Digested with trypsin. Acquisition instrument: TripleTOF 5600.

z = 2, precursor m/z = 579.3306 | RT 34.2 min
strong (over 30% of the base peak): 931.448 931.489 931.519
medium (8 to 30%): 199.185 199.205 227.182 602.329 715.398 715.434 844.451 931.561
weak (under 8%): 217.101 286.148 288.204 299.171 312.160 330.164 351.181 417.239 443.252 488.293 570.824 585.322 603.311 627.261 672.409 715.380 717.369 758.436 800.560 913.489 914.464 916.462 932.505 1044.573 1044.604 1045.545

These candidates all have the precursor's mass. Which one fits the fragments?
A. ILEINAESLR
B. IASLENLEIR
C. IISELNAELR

Answer: C (IISELNAELR).

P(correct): 99%
Fragment ions: 288.20 [y2] | 417.24 [y3] | 488.29 [y4] | 602.33 [y5] | 715.40 [y6] | 844.45 [y7] | 931.49 [y8] | 1044.57 [y9] | 227.18 [b2] | 443.25 [b4] | 913.49 [y8-18] | 914.46 [y8-17] | 199.19 [a2] | 570.82 [precursor-17(2+)] | 299.17 [int LNA] | 312.16 [int ISE-18] | 330.16 [int ISE] | 932.51 [y8 13C]